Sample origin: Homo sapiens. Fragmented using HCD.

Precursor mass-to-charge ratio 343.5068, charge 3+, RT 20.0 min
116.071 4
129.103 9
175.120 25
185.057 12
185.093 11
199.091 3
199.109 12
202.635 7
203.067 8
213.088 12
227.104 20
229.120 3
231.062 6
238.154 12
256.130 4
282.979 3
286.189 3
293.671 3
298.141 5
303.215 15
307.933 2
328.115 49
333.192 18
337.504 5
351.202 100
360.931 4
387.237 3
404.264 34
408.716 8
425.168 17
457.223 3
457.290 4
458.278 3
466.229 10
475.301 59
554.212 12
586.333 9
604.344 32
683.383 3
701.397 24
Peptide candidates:
- PDDPEATKR 99%
Chemical formula: C42H69N13O17 | Calculated mass: 1027.4934 Da | Intensity explained: 89% | From protein: Spermine oxidase (SMOX, Q9NWM0) | Protein positions: 184-192 | Organism: Homo sapiens | Order not fixed by the main ion series: none
Assigned peaks: 351.202 y6^2+ | 475.301 y4 | 328.115 b3 | 404.264 y3 | 604.344 y5 | 175.120 y1 | 701.397 y6 | 227.104 internal PE | 425.168 b4 | 303.215 y2 | 238.154 y4^2+ | 554.212 b5 | 199.109 internal PE-CO | 213.088 b2 | 185.093 a2 | 466.229 y8^2+ | 586.333 y5-H2O | 408.716 y7^2+ | 203.067 internal DD-CO | 202.635 y3^2+ | 231.062 internal DD | 298.141 internal PEA | 337.504 prec-H2O^3+ | 457.290 y4-H2O | 458.278 y4-NH3 | 293.671 y5-H2O^2+ | 683.383 y6-H2O | 457.223 y8-H2O^2+ | 286.189 y2-NH3 | 387.237 y3-NH3